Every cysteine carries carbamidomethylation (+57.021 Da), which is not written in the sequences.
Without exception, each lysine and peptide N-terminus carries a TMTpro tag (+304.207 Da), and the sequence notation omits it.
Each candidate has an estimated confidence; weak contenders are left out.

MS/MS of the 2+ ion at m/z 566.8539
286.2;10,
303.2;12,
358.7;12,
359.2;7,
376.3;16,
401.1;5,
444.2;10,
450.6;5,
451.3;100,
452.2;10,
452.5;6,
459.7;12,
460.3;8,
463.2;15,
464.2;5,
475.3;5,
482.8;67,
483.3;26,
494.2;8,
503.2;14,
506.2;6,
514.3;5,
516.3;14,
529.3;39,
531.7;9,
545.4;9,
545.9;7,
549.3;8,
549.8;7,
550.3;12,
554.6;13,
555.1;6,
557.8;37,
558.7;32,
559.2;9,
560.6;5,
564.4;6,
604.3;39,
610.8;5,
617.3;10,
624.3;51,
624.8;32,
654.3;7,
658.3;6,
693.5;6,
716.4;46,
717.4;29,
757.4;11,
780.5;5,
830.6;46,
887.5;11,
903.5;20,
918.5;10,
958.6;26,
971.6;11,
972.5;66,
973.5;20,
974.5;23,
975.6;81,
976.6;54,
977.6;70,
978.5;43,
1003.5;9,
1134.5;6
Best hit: AVELLGAR
Confidence in the match: almost certain
Alternative assignments: none in contention
Modified residues: only the fixed ones
Molecular formula: C44[13C]7H90N12[15N]2O14
Precursor mass error: -0.4 ppm
Matched intensity: 20%
Bonds covered: 6 of 7
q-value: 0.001
Protein: 4-diphosphocytidyl-2-C-methyl-D-erythritol kinase (ispE, A0A291QA46)
Residues: 72-79
Taxon: Streptomyces formicae
Identified fragments:
286.2,y3-NH3
303.2,y3
376.3,b1
475.3,b2
529.3,y5
557.8,p-H2O++
604.3,b3
658.3,y6
757.4,y7
830.6,b5
887.5,b6
958.6,b7

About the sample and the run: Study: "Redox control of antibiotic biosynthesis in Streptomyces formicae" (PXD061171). Sampled organism(s): Streptomyces formicae. The sample: material: whole-cell biomass; medium: SFM agar; time: 5 days growth. Peptides were generated by digestion with trypsin. Measured on Orbitrap Eclipse (CID). The fragment scans are low resolution (about ±0.5 m/z).